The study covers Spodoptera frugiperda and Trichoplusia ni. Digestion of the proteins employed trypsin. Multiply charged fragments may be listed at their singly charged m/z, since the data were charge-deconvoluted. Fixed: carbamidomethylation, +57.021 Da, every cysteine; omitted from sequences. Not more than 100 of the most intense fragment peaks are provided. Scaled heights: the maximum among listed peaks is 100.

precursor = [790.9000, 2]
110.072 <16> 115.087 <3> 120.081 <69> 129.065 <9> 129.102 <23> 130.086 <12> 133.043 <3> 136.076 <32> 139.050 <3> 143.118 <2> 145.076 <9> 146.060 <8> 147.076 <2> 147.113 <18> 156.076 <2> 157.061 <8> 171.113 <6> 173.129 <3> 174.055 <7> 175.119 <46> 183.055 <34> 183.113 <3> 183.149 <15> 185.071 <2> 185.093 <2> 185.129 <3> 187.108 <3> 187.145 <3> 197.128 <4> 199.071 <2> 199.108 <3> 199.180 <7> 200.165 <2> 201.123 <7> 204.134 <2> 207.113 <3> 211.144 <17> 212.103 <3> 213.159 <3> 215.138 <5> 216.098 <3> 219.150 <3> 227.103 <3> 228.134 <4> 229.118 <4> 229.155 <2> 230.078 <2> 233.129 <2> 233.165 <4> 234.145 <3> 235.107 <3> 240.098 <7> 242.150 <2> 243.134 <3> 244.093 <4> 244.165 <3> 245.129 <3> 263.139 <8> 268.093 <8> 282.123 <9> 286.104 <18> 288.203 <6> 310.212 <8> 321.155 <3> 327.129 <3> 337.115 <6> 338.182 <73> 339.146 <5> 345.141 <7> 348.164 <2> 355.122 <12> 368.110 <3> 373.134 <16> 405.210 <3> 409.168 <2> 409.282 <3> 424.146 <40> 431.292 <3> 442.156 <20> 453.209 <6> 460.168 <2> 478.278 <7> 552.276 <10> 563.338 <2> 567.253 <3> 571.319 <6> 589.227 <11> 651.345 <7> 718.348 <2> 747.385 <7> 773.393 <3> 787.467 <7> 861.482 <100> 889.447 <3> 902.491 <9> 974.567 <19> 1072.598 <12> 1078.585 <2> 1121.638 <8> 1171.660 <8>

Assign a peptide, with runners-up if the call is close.
- [Gln->pyro-Glu]-QSSSSFLPLVVDYR (0.99)

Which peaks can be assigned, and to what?
120.081 is Imm-F; 136.076 is Imm-Y; 175.119 is y1; 183.149 is int LP-28; 199.071 is b2; 207.113 is int SF-28; 211.144 is int LP; 213.159 is int LV; 235.107 is int SF; 268.093 is b3-18; 286.104 is b3; 310.212 is int PLV; 321.155 is y2-17; 338.182 is y2; 345.141 is a4; 355.122 is b4-18; 373.134 is b4; 409.282 is int PLVV; 442.156 is b5-18; 453.209 is y3; 460.168 is b5; 552.276 is y4; 589.227 is b6-18; 651.345 is y5; 861.482 is y7; 974.567 is y8; 1121.638 is y9

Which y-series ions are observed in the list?
y1, y2, y3, y4, y5, y7, y8 and y9.

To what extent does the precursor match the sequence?
Against the calculated m/z of 790.9014, the error is -1.8 ppm.

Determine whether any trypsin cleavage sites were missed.
No missed sites.